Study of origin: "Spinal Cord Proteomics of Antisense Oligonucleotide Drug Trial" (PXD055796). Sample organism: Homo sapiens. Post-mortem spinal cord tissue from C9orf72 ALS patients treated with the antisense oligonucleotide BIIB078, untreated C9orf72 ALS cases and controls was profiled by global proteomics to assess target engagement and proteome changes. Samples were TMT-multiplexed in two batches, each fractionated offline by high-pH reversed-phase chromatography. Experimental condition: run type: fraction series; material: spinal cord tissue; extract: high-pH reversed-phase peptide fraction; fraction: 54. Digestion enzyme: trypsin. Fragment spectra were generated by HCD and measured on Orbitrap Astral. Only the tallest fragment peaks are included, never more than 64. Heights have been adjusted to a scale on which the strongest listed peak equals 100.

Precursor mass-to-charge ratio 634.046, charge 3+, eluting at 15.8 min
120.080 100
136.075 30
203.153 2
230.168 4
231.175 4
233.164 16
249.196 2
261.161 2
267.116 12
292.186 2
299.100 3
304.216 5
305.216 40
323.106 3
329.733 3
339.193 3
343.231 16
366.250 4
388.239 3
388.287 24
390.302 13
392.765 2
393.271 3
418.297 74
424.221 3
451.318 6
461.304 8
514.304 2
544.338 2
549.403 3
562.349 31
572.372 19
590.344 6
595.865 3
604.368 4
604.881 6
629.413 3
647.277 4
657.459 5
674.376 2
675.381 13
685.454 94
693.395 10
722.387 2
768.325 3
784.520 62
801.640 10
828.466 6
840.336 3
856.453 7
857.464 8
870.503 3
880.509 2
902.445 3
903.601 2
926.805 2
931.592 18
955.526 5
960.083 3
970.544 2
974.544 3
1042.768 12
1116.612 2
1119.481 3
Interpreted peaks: 451.318 [y1] | 562.349 [y2] | 693.395 [y3] | 856.453 [y4] | 1116.612 [y6] | 418.297 [b1] | 572.372 [b3] | 685.454 [b4] | 784.520 [b5] | 931.592 [b6] | 544.338 [y2-H2O] | 675.381 [y3-H2O] | 390.302 [a1] | 657.459 [a4] | 903.601 [a6] | 233.164 [internal FL-CO] | 261.161 [internal FL] | 424.221 [internal FLY] | 514.304 [internal PGLVF] | 120.080 [immonium F] | 136.075 [immonium Y] | 305.216 [tag ion]
First choice: (+304.21)-LPGLVFLYME(-18.01)K(+304.21), 90%
Molecular formula: C80[13C]14H148N14[15N]4O20S
Calculated monoisotopic mass: 1899.1189 Da
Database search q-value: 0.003
Order not shown by the fragments: P2-G3